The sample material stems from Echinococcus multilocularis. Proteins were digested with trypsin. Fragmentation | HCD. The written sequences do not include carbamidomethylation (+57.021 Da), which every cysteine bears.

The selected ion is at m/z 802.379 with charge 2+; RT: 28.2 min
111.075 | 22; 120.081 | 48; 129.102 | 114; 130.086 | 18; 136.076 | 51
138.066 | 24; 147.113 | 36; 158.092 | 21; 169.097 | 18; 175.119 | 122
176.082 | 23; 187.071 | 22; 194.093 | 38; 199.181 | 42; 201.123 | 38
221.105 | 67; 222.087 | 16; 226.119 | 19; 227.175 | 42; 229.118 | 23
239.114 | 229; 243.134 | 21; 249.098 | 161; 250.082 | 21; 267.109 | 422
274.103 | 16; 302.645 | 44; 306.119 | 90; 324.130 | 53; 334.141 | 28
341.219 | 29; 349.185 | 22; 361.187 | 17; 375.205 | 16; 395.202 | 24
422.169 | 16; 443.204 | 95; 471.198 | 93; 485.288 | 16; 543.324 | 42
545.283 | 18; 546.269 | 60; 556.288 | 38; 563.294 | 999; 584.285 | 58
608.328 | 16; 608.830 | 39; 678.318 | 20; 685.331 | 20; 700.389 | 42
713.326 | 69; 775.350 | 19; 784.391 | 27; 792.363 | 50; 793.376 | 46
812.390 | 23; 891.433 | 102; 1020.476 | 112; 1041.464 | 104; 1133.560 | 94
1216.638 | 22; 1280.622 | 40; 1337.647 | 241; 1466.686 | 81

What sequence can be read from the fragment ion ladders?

The neutral mass is 1602.743 Da for the 2+ precursor at m/z 802.379.

Take water plus a proton (19.018) as the start and read the y series from the C-terminus:
y1 175.119: +156.101 = R
y3 395.202: +220.083 = a gap that may be G + Y (this step gives no order)
y5 563.294: +168.092 = a gap that may be A + P (this step gives no order)
y6 678.318: +115.024 = D
y7 792.363: +114.045 = N
y8 891.433: +99.070 = V
y9 1020.476: +129.043 = E
y10 1133.560: +113.084 = L/I
y11 1280.622: +147.062 = F
y12 1337.647: +57.025 = G
y13 1466.686: +129.039 = E
Subtracting the last y ion from MH+: 137.06 = H

In the b series, reading runs from the N-terminus and begins at a proton (1.007):
b2 267.109: +266.102 = a gap that may be E + H (this step gives no order)
b3 324.130: +57.021 = G
b4 471.198: +147.068 = F
b5 584.285: +113.087 = L/I
b6 713.326: +129.041 = E
b7 812.390: +99.064 = V
b9 1041.464: +229.074 = a gap that may be D + N (this step gives no order)

Reading, N- to C-terminus: HEGFLEVND<168.092><220.083>R (unresolved stretches are given as masses). I and L are not distinguished.

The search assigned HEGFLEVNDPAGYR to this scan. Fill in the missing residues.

168.092: PA, 168.090 by calculation
220.083: GY, 220.085 by calculation
Total: 1602.743 Da calculated, 1602.743 Da from the precursor.

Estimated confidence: 0.99
Peak annotations: 563.29 y5; 267.11 b2; 1337.65 y12; 239.11 a2; 249.10 b2-H2O; 175.12 y1; 1020.48 y9; 1041.46 b9; 891.43 y8; 443.20 a4; 1133.56 y10; 471.20 b4; 306.12 b3-H2O; 1466.69 y13; 713.33 b6; 546.27 y5-NH3; 584.29 b5; 324.13 b3; 136.08 imm(Y); 792.36 y7; 120.08 imm(F); 793.38 precursor-H2O 2+; 1280.62 y11; 556.29 a5; 201.12 int EV-CO; 334.14 int EGF; 395.20 y3; 229.12 int EV; 812.39 b7; 187.07 int EG; 158.09 y1-NH3; 243.13 int LE; 685.33 a6; 678.32 y6; 226.12 int PAG; 169.10 int PA